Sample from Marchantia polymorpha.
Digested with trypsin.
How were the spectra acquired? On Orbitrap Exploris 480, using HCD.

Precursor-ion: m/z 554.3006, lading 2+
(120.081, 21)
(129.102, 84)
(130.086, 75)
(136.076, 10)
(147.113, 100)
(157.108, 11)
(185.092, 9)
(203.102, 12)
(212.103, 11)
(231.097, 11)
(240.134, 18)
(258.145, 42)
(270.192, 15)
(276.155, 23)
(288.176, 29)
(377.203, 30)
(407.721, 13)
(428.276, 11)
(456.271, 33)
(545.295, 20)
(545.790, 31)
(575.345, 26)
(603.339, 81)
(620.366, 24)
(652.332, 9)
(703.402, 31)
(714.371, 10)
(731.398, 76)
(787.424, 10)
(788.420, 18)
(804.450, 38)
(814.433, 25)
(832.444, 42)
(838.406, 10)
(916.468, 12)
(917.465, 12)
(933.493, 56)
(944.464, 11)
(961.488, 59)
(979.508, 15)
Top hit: RIWFQTEK (high)
PTMs: none | Formula: C52H78N14O13 | Calculated mass: 1106.5873 Da | Explained intensity: 85% | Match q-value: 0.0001
Peak assignments:
ion	m/z
y1	147.113
y1-18	129.102
b4	603.339
b5	731.398
y1-17	130.086
b7	961.488
a7	933.493
y2-18	258.145
b6	832.444
a6	804.450
b3	456.271
a5	703.402
prec-17^2	545.790
y3	377.203
a4	575.345
b6-18	814.433
y2	276.155
immonium F	120.081
prec-18^2	545.295
b2	270.192
b6-18^2	407.721
int. TE-28	203.102
b7-17	944.464
int. TE	231.097
a3	428.276
b5-17	714.371
y6	838.406
y5	652.332